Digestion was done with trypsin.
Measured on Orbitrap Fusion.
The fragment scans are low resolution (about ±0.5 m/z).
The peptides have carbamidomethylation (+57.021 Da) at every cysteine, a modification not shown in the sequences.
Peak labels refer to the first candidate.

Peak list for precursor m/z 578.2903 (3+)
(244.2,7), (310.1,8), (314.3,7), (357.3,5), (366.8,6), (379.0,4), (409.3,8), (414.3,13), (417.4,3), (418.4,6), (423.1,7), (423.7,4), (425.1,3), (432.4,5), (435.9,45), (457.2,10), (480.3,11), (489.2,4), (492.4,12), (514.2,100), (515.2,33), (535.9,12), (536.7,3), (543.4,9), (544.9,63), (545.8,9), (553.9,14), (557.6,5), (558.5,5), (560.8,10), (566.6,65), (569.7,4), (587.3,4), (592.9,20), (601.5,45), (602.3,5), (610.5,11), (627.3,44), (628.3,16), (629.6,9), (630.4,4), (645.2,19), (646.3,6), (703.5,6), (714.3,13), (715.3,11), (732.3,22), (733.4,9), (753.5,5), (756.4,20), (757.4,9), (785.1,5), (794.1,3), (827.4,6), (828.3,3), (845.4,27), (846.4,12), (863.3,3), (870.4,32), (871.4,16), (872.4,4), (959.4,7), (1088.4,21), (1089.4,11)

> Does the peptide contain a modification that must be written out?
The answer is no.

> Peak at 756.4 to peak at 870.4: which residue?
That is a gap of 114.0, so it matches asparagine (N) (residue mass 114.0).

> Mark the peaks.
310.1 (y2), 314.3 (y5 2+), 432.4 (b8 2+), 435.9 (y7 2+), 457.2 (y3), 480.3 (b9-H2O 2+), 489.2 (b9 2+), 492.4 (y8 2+), 514.2 (y4), 515.2 (y4 13C), 535.9 (y9 2+), 544.9 (b10-H2O 2+), 553.9 (b10 2+), 601.5 (b11-H2O 2+), 610.5 (b11 2+), 627.3 (y5), 628.3 (y5 13C), 645.2 (b6-H2O), 646.3 (b6-H2O 13C), 732.3 (b7-H2O), 733.4 (b7-H2O 13C), 756.4 (y6), 757.4 (y6 13C), 845.4 (b8-H2O), 846.4 (b8-H2O 13C), 863.3 (b8), 870.4 (y7), 871.4 (y7 13C), 959.4 (b9-H2O), 1088.4 (b10-H2O), 1089.4 (b10-H2O 13C)

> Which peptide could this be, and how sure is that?
EGEHPLSINELGFYK (confident, 99%)

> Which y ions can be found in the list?
y2, y3, y4, y5, y6, y7, y8 and y9.